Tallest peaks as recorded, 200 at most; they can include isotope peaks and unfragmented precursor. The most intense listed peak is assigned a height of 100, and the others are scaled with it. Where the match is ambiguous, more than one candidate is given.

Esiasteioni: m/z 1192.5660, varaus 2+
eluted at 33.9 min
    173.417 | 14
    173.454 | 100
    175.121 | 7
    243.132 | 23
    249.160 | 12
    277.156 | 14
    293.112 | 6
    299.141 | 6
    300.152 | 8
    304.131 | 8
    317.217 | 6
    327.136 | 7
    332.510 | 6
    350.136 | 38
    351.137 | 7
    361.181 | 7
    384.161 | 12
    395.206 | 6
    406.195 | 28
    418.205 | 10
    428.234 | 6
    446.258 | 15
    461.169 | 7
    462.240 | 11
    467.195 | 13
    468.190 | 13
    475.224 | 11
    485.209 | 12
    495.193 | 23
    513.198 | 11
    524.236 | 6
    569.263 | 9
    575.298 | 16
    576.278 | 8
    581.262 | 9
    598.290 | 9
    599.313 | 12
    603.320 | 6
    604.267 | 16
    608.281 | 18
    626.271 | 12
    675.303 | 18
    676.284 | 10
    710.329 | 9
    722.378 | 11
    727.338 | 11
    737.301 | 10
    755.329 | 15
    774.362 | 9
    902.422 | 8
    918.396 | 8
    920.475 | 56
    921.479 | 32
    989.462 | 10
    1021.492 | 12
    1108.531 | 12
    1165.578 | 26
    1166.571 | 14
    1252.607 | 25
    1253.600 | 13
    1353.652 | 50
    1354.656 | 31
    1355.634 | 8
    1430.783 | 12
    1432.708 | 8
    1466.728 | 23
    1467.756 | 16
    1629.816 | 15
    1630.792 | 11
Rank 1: EGYYLEYITSGSTPTFEEAVK
Posterior probability: 99%
Modifications: none
Elemental formula: C109H158N22O38
Calculated mass: 2383.1107 Da
Error: +2.8 ppm
Cleavages seen: 14 of 20
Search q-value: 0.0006
Order taken from the database: E1-Y3, S12-T13, P14-T15, A19-K21
Identified fragments: internal-LE 243.132 | internal-YL-CO 249.160 | internal-YL 277.156 | internal-EY 293.112 | internal-YY-CO 299.141 | y3 317.217 | internal-YY 327.136 | b3 350.136 | b3 isotope 351.137 | internal-YLE 406.195 | y4 446.258 | b4-H2O 495.193 | b4 513.198 | internal-YYLE 569.263 | y5 575.298 | a5 598.290 | b5-H2O 608.281 | b5 626.271 | internal-PTFEEA 675.303 | y6 722.378 | b6-H2O 737.301 | b6 755.329 | b7 918.396 | y8 920.475 | y8 isotope 921.479 | y10 1108.531 | y11 1165.578 | y11 isotope 1166.571 | y12 1252.607 | y13 1353.652 | y13 isotope 1354.656 | y14 1466.728 | y15 1629.816

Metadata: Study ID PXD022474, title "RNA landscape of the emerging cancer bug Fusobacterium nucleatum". Species of origin: Fusobacterium nucleatum subsp. nucleatum ATCC 23726. The digestion used trypsin. Instrument used: Orbitrap Fusion. Fragmentation used: HCD.